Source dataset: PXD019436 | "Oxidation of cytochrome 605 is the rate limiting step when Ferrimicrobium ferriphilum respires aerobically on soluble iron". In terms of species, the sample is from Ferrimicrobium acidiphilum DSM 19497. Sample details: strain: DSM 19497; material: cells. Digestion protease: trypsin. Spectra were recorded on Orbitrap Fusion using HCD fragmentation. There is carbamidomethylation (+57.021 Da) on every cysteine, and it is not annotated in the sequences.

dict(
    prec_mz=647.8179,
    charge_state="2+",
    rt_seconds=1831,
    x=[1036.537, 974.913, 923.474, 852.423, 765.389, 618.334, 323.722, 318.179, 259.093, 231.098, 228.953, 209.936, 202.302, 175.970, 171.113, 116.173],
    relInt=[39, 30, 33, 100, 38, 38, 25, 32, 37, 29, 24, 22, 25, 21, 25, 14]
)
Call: EELASFAGDTVR 0.90
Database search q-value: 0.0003
Protein match: NADH-quinone oxidoreductase subunit J (nuoJ, A0A0D8FWL4)
Species: Ferrimicrobium acidiphilum
Measured neutral mass: 1293.621 Da
Peak identities: {"765.389": "y7", "852.423": "y8", "1036.537": "y10", "259.093": "b2", "231.098": "a2"}